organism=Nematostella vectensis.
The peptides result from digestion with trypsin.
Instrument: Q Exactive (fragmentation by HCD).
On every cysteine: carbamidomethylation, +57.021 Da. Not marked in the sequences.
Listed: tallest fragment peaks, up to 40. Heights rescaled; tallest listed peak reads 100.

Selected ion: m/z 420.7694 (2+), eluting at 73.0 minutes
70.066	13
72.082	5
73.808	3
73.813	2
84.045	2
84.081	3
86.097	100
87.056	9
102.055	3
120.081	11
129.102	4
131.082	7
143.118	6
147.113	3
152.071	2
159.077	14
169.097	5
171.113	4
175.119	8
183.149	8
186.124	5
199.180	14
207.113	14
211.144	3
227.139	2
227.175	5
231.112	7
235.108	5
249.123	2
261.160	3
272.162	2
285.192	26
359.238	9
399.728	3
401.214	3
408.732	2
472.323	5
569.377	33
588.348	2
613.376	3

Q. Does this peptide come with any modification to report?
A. None.

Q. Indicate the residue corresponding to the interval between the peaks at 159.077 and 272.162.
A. With a residue mass of 113.084, leucine or isoleucine (L/I) matches the gap of 113.085.

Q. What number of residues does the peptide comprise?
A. 8 residues in total.

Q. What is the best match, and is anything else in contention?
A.
1. SALPIAIR (prob. 0.99)

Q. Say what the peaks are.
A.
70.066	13 [imm. P]
72.082	5 [?]
73.808	3 [?]
73.813	2 [?]
84.045	2 [?]
84.081	3 [?]
86.097	100 [imm. L/I]
87.056	9 [?]
102.055	3 [?]
120.081	11 [?]
129.102	4 [?]
131.082	7 [a2]
143.118	6 [?]
147.113	3 [?]
152.071	2 [?]
159.077	14 [b2]
169.097	5 [?]
171.113	4 [?]
175.119	8 [y1]
183.149	8 [int(LP-CO)]
186.124	5 [?]
199.180	14 [?]
207.113	14 [?]
211.144	3 [int(LP)]
227.139	2 [?]
227.175	5 [?]
231.112	7 [?]
235.108	5 [?]
249.123	2 [?]
261.160	3 [?]
272.162	2 [b3]
285.192	26 [y5 2+]
359.238	9 [y3]
399.728	3 [?]
401.214	3 [?]
408.732	2 [?]
472.323	5 [y4]
569.377	33 [y5]
588.348	2 [?]
613.376	3 [?]